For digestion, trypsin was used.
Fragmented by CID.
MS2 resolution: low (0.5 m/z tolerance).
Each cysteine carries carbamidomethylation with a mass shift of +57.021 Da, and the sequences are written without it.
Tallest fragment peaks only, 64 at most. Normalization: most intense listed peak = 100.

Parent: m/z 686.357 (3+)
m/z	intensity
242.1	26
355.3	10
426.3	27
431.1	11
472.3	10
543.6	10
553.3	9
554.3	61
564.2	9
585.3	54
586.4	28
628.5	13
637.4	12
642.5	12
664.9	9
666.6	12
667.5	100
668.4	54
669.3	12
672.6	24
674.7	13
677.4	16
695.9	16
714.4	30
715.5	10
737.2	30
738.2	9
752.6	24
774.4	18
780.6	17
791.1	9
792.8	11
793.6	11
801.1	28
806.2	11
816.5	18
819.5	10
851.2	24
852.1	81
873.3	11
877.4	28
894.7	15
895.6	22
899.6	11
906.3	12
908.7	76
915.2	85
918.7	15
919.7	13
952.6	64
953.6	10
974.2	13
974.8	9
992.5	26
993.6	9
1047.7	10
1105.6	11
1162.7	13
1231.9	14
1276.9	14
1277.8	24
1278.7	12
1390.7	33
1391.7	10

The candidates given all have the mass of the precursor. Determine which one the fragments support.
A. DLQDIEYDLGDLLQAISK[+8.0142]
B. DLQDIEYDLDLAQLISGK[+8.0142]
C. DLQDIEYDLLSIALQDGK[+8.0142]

A fits best. b and y ions with a match: 22 for A, 12 for B and 13 for C.

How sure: almost certain
Ions assigned: 242.1 y(2) +SK[+8.0142] | 355.3 y(3) +I | 426.3 y(4) +A | 554.3 y(5) +Q | 667.5 y(6) +L | 780.6 y(7) +L | 895.6 y(8) +D | 952.6 y(9) +G | 672.6 y(12)++ +YDL | 737.2 y(13)++ +E | 793.6 y(14)++ +I | 851.2 y(15)++ +D | 915.2 y(16)++ +Q | 472.3 b(4) | 585.3 b(5) +I | 714.4 b(6) +E | 877.4 b(7) +Y | 992.5 b(8) +D | 1105.6 b(9) +L | 553.3 b(9)++ | 1390.7 b(12) +GDL | 695.9 b(12)++ | 752.6 b(13)++ +L | 816.5 b(14)++ +Q | 852.1 b(15)++ +A | 908.7 b(16)++ +I | 1047.7 y(10)-H2O | 899.6 b(16)-H2O++ | 1162.7 b(10) or y(11)-H2O | 586.4 b(5) isotope | 668.4 y(6) isotope | 715.5 b(6) isotope | 953.6 y(9) isotope | 993.6 b(8) isotope | 1391.7 b(12) isotope